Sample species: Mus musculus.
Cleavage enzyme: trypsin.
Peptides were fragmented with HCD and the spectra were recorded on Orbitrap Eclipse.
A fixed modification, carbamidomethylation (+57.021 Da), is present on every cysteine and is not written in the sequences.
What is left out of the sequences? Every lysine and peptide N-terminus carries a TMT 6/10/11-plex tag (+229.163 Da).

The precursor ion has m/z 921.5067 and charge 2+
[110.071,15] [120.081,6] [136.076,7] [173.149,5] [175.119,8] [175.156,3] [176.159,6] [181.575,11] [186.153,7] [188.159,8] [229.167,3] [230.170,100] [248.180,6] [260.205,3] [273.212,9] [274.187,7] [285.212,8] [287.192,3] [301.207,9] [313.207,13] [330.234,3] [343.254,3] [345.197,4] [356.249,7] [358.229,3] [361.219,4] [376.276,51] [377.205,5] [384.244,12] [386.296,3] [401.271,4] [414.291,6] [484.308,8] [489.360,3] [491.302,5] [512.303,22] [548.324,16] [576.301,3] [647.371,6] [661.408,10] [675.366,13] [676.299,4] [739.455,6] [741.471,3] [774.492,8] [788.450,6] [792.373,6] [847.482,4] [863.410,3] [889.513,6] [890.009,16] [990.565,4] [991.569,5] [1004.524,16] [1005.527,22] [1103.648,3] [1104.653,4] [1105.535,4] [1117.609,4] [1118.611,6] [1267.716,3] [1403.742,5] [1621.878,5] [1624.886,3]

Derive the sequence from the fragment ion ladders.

The 2+ precursor ion, m/z 921.5067, has neutral mass 1840.999 Da.

y series (read from the C-terminus; start 19.018, water plus a proton):
y1 376.276: +357.258 = K(+229.16)
y2 491.302: +115.026 = D
y3 548.324: +57.022 = G
y4 661.408: +113.084 = L/I
y5 774.492: +113.084 = L/I
y6 889.513: +115.021 = D
y7 990.565: +101.052 = T
y8 1103.648: +113.083 = L/I
Remaining mass between the last y ion and MH+: 738.36 = residues not identified by this step

b ions in order from the N-terminus, measured from a proton (1.007):
b1 377.205: +376.198 = M(+15.99) with the terminal +229.16
b3 576.301: +199.096 = perhaps A + Q (order unknown)

From b 576.301, y 1103.648 and the neutral mass: 163.06 = Y

These singly charged ions give only part of the sequence: M[+15.9949][199.096 Da]YLTDLLGDK. L = Leu or Ile.

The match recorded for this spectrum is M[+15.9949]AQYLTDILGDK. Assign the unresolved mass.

The gap of 199.096 is AQ, calculated 199.096.
Peptide mass: 1841.001 Da (calculated).

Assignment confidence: 99%
Annotated peaks: 136.08 [imm(Y)]; 230.17 [tag ion]; 376.28 [y1]; 377.21 [b1]; 384.24 [b2-CH4SO]; 491.30 [y2]; 512.30 [b3-CH4SO]; 548.32 [y3]; 576.30 [b3]; 661.41 [y4]; 675.37 [b4-CH4SO]; 774.49 [y5]; 788.45 [b5-CH4SO]; 889.51 [y6]; 990.57 [y7]; 1004.52 [b7-CH4SO]; 1103.65 [y8]; 1104.65 [y8 iso1]; 1117.61 [b8-CH4SO]